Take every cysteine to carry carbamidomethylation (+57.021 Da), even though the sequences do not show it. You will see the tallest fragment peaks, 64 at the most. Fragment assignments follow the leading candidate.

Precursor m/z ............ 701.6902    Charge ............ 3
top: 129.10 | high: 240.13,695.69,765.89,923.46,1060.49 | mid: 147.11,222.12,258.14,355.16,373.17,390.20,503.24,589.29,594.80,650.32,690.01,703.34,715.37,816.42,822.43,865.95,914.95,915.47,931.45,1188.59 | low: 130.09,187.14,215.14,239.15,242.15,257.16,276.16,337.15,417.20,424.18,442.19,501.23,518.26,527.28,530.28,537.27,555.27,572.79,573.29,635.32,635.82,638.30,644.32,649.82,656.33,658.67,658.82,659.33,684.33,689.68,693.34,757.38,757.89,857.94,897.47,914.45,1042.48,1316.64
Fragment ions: 147.11 (y1 +K), 276.16 (y2 +E), 390.20 (y3 +N), 518.26 (y4 +Q), 589.29 (y5 +A), 703.34 (y6 +N), 816.42 (y7 +L), 931.45 (y8 +D), 1060.49 (y9 +E), 1188.59 (y10 +K), 594.80 (y10^2+), 1316.64 (y11 +Q), 658.82 (y11^2+), 715.37 (y12^2+ +L), 765.89 (y13^2+ +T), 822.43 (y14^2+ +L), 865.95 (y15^2+ +S), 923.46 (y16^2+ +D), 658.67 (y17^3+ +K), 258.14 (b2 +EK), 373.17 (b3 +D), 573.29 (b5 +SL), 644.32 (b11^2+), 757.89 (b13^2+ +LN), 129.10 (y1-H2O), 130.09 (y1-NH3), 501.23 (y4-NH3), 1042.48 (y9-H2O), 649.82 (y11-H2O^2+), 650.32 (y11-NH3^2+), 757.38 (y13-NH3^2+), 914.95 (y16-NH3^2+), 240.13 (b2-H2O), 355.16 (b3-H2O), 442.19 (b4-H2O), 555.27 (b5-H2O), 656.33 (b6-H2O), 897.47 (b8-H2O), 635.32 (b11-H2O^2+), 695.69 (precursor-H2O^3+), 187.14 (internal LT-CO), 215.14 (internal LT), 242.15 (internal LQ), 257.16 (internal QK), 417.20 (internal DSLT), 635.82 (b11-H2O^2+ iso1)
Candidate: EKDSLTLQKEDLNAQNEK
Confidence in the match: 99%
Elemental formula: C87H147N25O35 | Monoisotopic mass: 2102.0491 Da | Error: -0.2 ppm | Bonds covered: 17 of 17 | Observed mass: 2102.049 Da | Residues whose order the peaks leave open: none

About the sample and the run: The peptides result from digestion with trypsin. Spectra were acquired by HCD fragmentation.